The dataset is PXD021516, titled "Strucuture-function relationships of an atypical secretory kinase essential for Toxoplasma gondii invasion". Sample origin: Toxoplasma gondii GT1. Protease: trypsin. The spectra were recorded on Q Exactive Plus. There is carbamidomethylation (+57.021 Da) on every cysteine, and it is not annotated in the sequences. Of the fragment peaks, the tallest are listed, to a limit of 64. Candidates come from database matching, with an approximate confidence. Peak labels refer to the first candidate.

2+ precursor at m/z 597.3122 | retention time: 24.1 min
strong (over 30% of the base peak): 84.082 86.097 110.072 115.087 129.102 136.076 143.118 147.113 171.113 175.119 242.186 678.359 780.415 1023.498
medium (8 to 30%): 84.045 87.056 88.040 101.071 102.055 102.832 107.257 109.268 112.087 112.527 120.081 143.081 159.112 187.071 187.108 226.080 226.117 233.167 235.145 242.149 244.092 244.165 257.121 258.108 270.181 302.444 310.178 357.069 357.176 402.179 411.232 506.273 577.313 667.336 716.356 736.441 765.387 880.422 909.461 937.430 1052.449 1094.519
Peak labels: 147.113 y1 +K; 310.178 y2 +Y; 667.336 y5 +QQT; 780.415 y6 +I; 909.461 y7 +E; 1023.498 y8 +N; 1094.519 y9 +A; 171.113 b2 +VA; 129.102 y1-H2O; 765.387 b7-H2O; 143.118 a2; 357.176 int. NEI; 84.045 Imm-E-H2O; 84.082 Imm-K-NH3; 86.097 Imm-L/I; 87.056 Imm-N; 101.071 Imm-Q; 102.055 Imm-E; 136.076 Imm-Y
Best hit: VANEIQQTYK (very strong, 99%)
Precursor mass error: +0.9 ppm; Source protein: Sec1 family protein (TGGT1_295000, A0A125YMM8); Position in protein: 645-654; Organism: Toxoplasma gondii; Neutral mass: 1192.610 Da